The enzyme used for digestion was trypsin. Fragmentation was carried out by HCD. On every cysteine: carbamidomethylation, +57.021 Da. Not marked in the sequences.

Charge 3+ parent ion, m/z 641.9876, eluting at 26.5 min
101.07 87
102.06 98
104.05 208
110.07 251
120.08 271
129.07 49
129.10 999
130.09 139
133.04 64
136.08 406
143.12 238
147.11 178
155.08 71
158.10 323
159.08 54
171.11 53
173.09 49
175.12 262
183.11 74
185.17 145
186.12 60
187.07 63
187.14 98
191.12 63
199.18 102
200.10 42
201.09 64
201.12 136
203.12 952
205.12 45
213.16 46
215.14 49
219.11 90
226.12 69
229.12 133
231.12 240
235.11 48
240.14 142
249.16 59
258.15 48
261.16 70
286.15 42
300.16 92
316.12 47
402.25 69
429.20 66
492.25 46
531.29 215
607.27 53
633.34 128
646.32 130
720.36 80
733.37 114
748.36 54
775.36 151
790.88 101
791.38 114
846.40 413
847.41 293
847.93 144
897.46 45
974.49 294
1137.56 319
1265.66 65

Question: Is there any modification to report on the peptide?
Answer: The answer is no.

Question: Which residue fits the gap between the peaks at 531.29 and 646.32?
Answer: A gap of 115.03 fits aspartate (D), residue mass 115.03.

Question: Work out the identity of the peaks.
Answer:
mz,ion
203.12,a(2)
846.40,y(7)
136.08,immonium Y
1137.56,y(9)
974.49,y(8)
175.12,y(1)
231.12,b(2)
531.29,y(4)
104.05,immonium M
775.36,y(6)
185.17,VL-CO internal
240.14,EK-H2O internal
201.12,LD-CO internal
229.12,LD internal
646.32,y(5)
633.34,y(10)^2+
733.37,y(12)^2+
791.38,y(13)^2+ isotope
790.88,y(13)^2+
102.06,immonium E
300.16,LDA internal
101.07,immonium Q
402.25,y(3)
429.20,LDAE internal
1265.66,y(10)
201.09,AE internal
187.07,DA internal
159.08,DA-CO internal
173.09,AE-CO internal
258.15,EK internal
316.12,DAE internal
213.16,VL internal
492.25,AEKY internal
286.15,y(2)-NH3

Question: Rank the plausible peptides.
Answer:
  MVLDAEKYKAEDEVQR (99%)